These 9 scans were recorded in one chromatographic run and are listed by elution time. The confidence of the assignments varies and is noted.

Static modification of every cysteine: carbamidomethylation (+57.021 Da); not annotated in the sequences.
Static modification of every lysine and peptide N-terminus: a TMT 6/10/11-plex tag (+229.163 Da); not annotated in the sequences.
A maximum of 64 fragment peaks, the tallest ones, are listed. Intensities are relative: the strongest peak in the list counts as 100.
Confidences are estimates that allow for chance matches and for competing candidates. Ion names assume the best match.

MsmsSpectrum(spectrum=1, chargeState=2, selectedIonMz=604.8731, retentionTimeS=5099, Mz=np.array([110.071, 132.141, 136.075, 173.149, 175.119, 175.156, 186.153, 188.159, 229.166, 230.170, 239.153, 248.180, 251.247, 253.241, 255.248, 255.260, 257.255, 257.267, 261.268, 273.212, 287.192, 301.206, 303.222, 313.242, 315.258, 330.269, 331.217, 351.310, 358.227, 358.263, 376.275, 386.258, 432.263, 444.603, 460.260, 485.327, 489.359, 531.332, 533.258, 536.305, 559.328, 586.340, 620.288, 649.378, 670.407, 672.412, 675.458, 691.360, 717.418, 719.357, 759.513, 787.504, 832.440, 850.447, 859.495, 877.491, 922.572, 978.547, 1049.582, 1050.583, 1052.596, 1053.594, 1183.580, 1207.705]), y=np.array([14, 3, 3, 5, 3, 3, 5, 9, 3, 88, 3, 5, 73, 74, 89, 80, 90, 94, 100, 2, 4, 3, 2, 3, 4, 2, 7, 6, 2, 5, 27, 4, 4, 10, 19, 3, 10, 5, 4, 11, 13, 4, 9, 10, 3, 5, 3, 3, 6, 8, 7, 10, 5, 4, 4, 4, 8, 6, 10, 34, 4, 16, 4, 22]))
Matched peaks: 136.08 immonium Y, 230.17 cleaved tag, 287.19 b1+, 358.26 a2+, 376.28 y1+, 386.26 b2+, 485.33 b3+, 670.41 b5+
Candidate peptides: {"GVVANYK": "high, 90%"}
Precursor error: -1.2 ppm | Share of listed intensity explained: 13% | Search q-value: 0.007 | Source protein: Galactokinase (MGAL_10B005745, A0A8B6GIP4) | Location: 110-116 | Stretches of unproven order: A4-N5

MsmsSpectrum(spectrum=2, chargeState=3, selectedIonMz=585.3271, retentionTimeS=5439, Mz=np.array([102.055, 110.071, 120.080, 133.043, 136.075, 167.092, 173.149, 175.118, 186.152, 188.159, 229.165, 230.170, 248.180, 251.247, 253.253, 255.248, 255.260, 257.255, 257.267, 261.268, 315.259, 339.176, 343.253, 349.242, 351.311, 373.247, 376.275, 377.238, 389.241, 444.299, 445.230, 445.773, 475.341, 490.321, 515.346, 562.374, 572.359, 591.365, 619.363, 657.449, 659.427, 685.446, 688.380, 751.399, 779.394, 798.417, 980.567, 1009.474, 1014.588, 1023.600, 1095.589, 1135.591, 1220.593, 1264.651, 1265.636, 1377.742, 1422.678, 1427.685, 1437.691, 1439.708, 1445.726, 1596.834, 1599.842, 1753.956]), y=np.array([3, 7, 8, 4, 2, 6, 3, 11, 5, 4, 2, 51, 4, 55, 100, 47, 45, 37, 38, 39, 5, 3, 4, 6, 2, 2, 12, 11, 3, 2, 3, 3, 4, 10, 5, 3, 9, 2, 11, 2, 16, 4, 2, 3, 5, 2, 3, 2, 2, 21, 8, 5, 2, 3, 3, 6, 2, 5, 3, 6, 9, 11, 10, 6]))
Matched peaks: 102.06 immonium E, 120.08 immonium F, 133.04 immonium C(cam), 175.12 y1+, 230.17 cleaved tag, 349.24 a1+, 373.25 y4++, 377.24 b1+, 490.32 b2+, 515.35 y2-NH3+, 591.37 a3+, 619.36 b3+, 751.40 a4+, 779.39 b4+, 1009.47 b6+, 1264.65 y8+, 1377.74 y9+, 1753.96 parent+
Candidate peptides: {"FIECTENVKR": "high, 90%"}
Precursor error: -0.2 ppm | Share of listed intensity explained: 21% | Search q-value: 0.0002 | Source protein: Coatomer subunit beta (MGAL_10B014351, A0A8B6F1F4) | Location: 587-596 | Stretches of unproven order: T5-E6, N7-K9

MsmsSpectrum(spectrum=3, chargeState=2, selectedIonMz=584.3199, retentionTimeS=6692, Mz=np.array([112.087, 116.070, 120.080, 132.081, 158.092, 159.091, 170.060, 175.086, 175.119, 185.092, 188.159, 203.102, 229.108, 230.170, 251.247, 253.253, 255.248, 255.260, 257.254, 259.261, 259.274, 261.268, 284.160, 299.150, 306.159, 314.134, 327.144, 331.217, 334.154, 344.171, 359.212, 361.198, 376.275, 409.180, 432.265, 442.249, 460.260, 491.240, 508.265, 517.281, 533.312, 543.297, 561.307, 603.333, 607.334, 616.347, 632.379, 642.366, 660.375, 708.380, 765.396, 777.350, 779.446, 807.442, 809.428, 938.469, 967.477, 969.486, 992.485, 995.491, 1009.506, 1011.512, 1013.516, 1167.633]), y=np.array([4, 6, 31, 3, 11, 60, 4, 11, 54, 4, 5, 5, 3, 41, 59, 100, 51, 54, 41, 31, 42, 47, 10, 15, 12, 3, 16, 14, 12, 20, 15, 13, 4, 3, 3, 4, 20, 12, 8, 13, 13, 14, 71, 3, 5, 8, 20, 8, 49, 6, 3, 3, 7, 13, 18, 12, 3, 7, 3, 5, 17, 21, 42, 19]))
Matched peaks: 112.09 immonium R-NH3, 120.08 immonium F, 158.09 y1-NH3+, 159.09 immonium W, 175.12 y1+, 230.17 cleaved tag, 331.22 a1+, 344.17 y2-NH3+, 359.21 b1+, 361.20 y2+, 432.27 a2+, 442.25 b2-H2O+, 460.26 b2+, 491.24 y3-NH3+, 508.27 y3+, 533.31 a3+, 543.30 b3-H2O+, 561.31 b3+, 607.33 y4+, 632.38 a4+, 642.37 b4-H2O+, 660.38 b4+, 708.38 y5+, 779.45 a5+, 807.44 b5+, 809.43 y6+, 1167.63 parent+
Candidate peptides: {"ETTVFWR": "very high, 99%"}
Precursor error: -3.0 ppm | Share of listed intensity explained: 45% | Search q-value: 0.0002 | Source protein: Hemicentin (MGAL_10B047027, A0A8B6FU41) | Location: 565-571 | Stretches of unproven order: none

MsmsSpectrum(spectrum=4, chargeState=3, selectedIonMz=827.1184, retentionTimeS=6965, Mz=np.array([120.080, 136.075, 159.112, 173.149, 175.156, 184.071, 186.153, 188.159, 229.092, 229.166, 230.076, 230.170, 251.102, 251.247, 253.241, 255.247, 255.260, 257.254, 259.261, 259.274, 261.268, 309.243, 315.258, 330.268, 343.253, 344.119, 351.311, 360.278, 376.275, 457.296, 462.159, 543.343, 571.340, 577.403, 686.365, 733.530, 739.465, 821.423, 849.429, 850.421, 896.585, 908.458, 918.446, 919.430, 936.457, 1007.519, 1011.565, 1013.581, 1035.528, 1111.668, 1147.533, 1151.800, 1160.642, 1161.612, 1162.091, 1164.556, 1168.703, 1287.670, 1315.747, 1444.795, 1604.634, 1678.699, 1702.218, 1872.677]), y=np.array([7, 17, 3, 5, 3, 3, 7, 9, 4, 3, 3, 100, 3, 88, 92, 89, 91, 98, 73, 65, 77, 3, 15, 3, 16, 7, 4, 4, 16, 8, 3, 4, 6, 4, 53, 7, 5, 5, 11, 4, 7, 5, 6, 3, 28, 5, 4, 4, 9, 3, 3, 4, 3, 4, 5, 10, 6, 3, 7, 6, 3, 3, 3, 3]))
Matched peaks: 120.08 immonium F, 136.08 immonium Y, 230.17 cleaved tag, 315.26 a1+, 343.25 b1+, 344.12 internal NND, 376.28 y1+, 457.30 b2+, 543.34 a3+, 571.34 b3+, 686.37 b4+, 733.53 y2+, 849.43 b5+, 896.59 y3+, 908.46 a6+, 918.45 b6-H2O+, 919.43 b6-NH3+, 936.46 b6+, 1035.53 b7+, 1111.67 y5+, 1147.53 b8-NH3+, 1164.56 b8+, 1168.70 y6+, 1444.80 y8+
Candidate peptides: {"LNNDYSVEFGSQYKK": "very high, 99%"}
Precursor error: -1.2 ppm | Share of listed intensity explained: 31% | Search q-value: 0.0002 | Stretches of unproven order: S11-Q12

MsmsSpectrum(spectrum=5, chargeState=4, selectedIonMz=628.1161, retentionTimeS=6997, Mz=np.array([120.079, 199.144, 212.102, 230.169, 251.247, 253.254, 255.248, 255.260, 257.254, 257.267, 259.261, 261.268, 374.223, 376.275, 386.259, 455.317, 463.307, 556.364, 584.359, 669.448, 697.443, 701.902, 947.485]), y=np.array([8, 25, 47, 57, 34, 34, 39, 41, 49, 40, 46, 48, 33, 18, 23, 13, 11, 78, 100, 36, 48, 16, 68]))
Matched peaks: 230.17 cleaved tag, 374.22 b2+, 376.28 y1+, 463.31 y2+, 556.36 a4+, 584.36 b4+, 669.45 a5+, 697.44 b5+, 947.49 y6+
Candidate peptides: {"SGPLIPNISPKPEEESK": "high, 90%"}
Precursor error: -2.2 ppm | Share of listed intensity explained: 49% | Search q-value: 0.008 | Source protein: MICOS complex subunit MIC60 (MGAL_10B032260, A0A8B6F587) | Location: 113-129 | Stretches of unproven order: S1-G2, P3-L4, P6-K11, P12-E15

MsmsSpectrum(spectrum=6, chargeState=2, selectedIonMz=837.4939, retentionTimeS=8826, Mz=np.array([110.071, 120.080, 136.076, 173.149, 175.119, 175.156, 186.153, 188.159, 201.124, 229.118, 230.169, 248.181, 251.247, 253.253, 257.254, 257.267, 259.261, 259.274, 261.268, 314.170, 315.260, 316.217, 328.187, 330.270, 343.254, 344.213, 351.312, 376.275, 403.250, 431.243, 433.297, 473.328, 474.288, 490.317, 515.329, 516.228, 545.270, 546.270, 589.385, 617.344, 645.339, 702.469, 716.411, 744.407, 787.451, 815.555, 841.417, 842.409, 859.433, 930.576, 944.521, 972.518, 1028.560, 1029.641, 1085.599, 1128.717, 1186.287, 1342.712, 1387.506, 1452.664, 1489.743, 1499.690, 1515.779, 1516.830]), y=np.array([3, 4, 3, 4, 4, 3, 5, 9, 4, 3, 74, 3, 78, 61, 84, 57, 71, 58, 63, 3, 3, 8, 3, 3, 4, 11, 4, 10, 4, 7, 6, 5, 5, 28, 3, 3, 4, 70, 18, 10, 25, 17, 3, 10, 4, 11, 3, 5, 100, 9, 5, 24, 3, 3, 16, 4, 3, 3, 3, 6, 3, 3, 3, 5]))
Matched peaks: 230.17 cleaved tag, 314.17 internal DVV, 316.22 a1+, 328.19 internal VDI, 344.21 b1+, 376.28 y1+, 403.25 a2+, 431.24 b2+, 433.30 y2+, 490.32 y3+, 515.33 y8++, 546.27 b3+, 589.39 y4+, 617.34 a4+, 645.34 b4+, 702.47 y5+, 716.41 a5+, 744.41 b5+, 815.56 y6+, 841.42 b6-H2O+, 842.41 b6-NH3+, 859.43 b6+, 930.58 y7+, 944.52 a7+, 972.52 b7+, 1029.64 y8+, 1085.60 b8+, 1128.72 y9+
Candidate peptides: {"NSDVVDILVGGK": "very high, 99%"}
Precursor error: -2.0 ppm | Share of listed intensity explained: 46% | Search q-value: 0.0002 | Source protein: CSMD (MGAL_10B076815, A0A8B6GEX6) | Location: 218-229 | Stretches of unproven order: none

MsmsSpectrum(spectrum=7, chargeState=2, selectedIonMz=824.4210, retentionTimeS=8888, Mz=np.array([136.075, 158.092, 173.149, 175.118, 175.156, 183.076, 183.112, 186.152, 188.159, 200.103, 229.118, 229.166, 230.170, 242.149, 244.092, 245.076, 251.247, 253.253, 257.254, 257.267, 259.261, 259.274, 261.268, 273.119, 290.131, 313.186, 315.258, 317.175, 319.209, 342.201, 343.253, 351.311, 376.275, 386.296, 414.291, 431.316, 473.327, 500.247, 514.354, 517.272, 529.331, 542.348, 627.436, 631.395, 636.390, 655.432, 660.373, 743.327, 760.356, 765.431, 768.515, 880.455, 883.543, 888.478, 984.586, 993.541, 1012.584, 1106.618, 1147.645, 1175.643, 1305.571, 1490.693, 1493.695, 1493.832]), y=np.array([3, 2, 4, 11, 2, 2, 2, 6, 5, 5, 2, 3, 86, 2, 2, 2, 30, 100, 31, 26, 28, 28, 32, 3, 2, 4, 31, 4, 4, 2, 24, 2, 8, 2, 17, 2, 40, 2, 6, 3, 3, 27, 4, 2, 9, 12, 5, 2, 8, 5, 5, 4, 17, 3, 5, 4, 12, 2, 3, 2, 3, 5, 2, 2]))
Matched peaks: 158.09 y1-NH3+, 175.12 y1+, 230.17 cleaved tag, 273.12 y2-NH3+, 315.26 a1+, 343.25 b1+, 500.25 y4-NH3+, 517.27 y4+, 529.33 b2+, 660.37 b3+, 743.33 y6-NH3+, 760.36 y6+, 888.48 b5+
Candidate peptides: {"IWMLDNENLDR": "high, 90%"}
Precursor error: -0.9 ppm | Share of listed intensity explained: 25% | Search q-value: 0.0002 | Source protein: Solute carrier family 3 (Neutral and basic amino acid transporter), member 1 (MGAL_10B091771, A0A8B6HKA7) | Location: 439-449 | Stretches of unproven order: L4-D5, N6-E7, N8-D10
Further peaks fit a co-eluting peptide: IAQLLDEYPK (2+), giving 376.28 y1+, 414.29 b2+, 473.33 y2+, 542.35 b3+, 636.39 y3+, 655.43 b4+, 765.43 y4+, 768.52 b5+, 880.46 y5+, 883.54 b6+, 993.54 y6+, 1012.58 b7+, 1175.64 b8+

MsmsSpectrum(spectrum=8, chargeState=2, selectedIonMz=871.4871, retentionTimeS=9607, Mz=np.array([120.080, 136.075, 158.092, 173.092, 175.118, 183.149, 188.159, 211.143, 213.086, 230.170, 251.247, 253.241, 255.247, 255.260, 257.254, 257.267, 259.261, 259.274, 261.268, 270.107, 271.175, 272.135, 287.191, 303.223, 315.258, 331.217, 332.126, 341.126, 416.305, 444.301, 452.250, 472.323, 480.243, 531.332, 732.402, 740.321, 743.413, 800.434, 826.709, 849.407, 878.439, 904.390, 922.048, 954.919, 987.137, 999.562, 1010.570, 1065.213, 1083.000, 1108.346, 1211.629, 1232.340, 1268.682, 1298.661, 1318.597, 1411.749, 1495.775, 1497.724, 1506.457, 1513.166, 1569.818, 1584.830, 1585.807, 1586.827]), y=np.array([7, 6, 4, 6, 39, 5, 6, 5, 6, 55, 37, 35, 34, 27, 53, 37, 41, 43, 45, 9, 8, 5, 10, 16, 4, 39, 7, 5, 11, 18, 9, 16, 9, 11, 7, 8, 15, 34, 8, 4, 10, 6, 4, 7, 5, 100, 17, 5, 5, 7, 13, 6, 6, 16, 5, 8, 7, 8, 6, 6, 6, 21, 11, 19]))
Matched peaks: 158.09 y1-NH3+, 175.12 y1+, 230.17 cleaved tag, 270.11 internal PDG, 271.18 y2-NH3+, 303.22 a1+, 331.22 b1+, 332.13 internal MEA, 416.31 a2+, 444.30 b2+, 472.32 y4+, 480.24 internal PDGPL, 531.33 b3+, 732.40 y6+, 743.41 b5+, 800.43 b6+, 999.56 y9+, 1010.57 b8+, 1411.75 y13+
Candidate peptides: {"TISPDGPLMEALIR": "very high, 99%"}
Precursor error: -2.9 ppm | Share of listed intensity explained: 40% | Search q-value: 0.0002 | Source protein: Receptor ligand binding region domain-containing protein (MGAL_10B066562, A0A8B6ECP3) | Location: 95-108 | Stretches of unproven order: P4-D5, P7-L8, M9-E10, A11-I13

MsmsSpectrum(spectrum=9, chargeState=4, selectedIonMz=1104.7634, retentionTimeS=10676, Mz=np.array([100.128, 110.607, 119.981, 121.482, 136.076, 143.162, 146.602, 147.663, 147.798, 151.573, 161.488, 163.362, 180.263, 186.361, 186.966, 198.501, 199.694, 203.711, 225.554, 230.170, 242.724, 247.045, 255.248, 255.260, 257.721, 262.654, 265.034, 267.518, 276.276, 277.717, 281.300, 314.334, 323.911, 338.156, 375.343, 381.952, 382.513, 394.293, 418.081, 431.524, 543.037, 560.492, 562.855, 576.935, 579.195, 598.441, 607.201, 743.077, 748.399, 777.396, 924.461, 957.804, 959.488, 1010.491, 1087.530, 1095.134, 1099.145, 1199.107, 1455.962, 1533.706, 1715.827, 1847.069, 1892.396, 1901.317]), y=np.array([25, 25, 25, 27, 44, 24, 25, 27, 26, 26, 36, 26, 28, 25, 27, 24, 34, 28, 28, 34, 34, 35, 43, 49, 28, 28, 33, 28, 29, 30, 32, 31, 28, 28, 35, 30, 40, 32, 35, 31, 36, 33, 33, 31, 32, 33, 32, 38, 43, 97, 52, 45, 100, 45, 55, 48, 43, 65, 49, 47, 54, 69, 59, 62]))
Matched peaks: 136.08 immonium Y, 230.17 cleaved tag, 748.40 y4+, 777.40 b5+, 924.46 b6+, 959.49 y6+, 1087.53 b7+
Candidate peptides: {"FSPTDFYTVM[+15.9949]EPSVVGDCETTYNIETDIPNEDQK": "low, 60%", "anything else": "low, 40%"}

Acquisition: The origin of the sample is Mytilus galloprovincialis. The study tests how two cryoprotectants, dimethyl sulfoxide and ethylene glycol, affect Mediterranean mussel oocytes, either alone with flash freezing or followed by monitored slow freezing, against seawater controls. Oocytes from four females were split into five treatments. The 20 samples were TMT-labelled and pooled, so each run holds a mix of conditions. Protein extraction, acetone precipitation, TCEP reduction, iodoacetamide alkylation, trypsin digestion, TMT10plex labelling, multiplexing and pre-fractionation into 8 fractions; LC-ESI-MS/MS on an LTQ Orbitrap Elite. Conditions of this sample: material: oocytes; multiplexed conditions: seawater control, DMSO 1.5 M, ethylene glycol 1.5 M, each cryoprotectant with flash freezing or monitored slow freezing; fraction: 5. The peptides result from digestion with trypsin. The instrument in this experiment was LTQ Orbitrap Elite.